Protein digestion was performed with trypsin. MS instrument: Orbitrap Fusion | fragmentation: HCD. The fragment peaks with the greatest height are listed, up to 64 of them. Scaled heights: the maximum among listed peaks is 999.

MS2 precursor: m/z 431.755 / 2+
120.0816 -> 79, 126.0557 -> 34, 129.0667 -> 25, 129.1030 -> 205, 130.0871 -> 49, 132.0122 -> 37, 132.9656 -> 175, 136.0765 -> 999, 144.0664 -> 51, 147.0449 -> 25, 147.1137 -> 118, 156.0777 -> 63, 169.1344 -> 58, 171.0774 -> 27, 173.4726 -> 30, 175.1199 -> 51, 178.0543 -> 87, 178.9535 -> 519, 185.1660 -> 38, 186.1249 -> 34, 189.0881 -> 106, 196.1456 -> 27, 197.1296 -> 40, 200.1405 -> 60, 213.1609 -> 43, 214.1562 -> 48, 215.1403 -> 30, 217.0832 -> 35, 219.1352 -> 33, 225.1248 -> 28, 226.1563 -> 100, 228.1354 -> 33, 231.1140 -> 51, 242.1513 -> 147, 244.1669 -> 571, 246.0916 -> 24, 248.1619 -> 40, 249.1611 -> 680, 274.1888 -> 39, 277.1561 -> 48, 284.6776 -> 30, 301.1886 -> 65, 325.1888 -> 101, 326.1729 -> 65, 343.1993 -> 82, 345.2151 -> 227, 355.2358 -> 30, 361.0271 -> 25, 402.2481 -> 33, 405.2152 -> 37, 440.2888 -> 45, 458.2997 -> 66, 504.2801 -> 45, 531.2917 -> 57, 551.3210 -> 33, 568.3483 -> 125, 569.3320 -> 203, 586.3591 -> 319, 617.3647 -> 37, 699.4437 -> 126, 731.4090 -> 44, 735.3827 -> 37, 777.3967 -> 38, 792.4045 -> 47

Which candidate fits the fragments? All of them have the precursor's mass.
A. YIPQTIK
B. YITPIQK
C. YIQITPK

Answer: C

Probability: 0.99
Ions assigned: [(129.1030, "y1-H2O"), (130.0871, "y1-NH3"), (136.0765, "immonium Y"), (147.1137, "y1"), (197.1296, "internal-IT-H2O"), (214.1562, "internal-IQ-CO"), (215.1403, "internal-IT"), (226.1563, "y2-H2O"), (242.1513, "internal-IQ"), (244.1669, "y2"), (249.1611, "a2"), (277.1561, "b2"), (284.6776, "y5-H2O 2+"), (325.1888, "internal-QIT-H2O"), (343.1993, "internal-QIT"), (345.2151, "y3"), (355.2358, "internal-IQI"), (405.2152, "b3"), (440.2888, "y4-H2O"), (458.2997, "y4"), (568.3483, "y5-H2O"), (569.3320, "y5-NH3"), (586.3591, "y5"), (699.4437, "y6")]